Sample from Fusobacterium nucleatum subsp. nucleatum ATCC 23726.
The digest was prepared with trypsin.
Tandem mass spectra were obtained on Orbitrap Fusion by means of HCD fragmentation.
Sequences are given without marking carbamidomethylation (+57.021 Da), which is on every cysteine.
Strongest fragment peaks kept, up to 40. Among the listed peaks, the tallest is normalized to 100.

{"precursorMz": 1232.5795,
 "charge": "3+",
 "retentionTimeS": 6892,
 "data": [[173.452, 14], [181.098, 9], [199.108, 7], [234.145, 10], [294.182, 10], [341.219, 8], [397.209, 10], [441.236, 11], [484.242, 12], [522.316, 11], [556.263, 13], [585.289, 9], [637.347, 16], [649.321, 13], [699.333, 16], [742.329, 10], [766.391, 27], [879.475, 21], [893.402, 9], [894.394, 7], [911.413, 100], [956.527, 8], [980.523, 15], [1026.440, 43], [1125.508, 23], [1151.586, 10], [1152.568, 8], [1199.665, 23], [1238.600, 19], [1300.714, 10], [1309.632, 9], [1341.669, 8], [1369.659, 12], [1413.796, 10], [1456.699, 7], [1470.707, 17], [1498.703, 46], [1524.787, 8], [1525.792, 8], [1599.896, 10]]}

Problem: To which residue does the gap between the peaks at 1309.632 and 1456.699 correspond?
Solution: The step is 147.067; phenylalanine (F) has residue mass 147.068 and matches it.

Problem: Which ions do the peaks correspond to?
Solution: y2 at 234.145, y3 at 397.209, y3++ at 199.108, y4 at 484.242, y5 at 585.289, y6 at 699.333, y8 at 911.413, y9 at 1026.440, y10 at 1125.508, y12 at 1309.632, y13 at 1456.699, b5 at 637.347, b6 at 766.391, b7 at 879.475, b8 at 980.523, b10 at 1151.586, b12 at 1369.659, b13 at 1498.703, y8-H2O at 893.402, y8-NH3 at 894.394, a12 at 1341.669, a13 at 1470.707, internal EPTL at 441.236, internal PTLED at 556.263

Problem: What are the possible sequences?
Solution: RSFFVEITGNSMEPTLEDGEFALVDPDNTSYSK
How sure: very strong, 99%

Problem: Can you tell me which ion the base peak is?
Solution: m/z 911.413 represents y8, namely the last 8 residues (PDNTSYSK), charge 1+.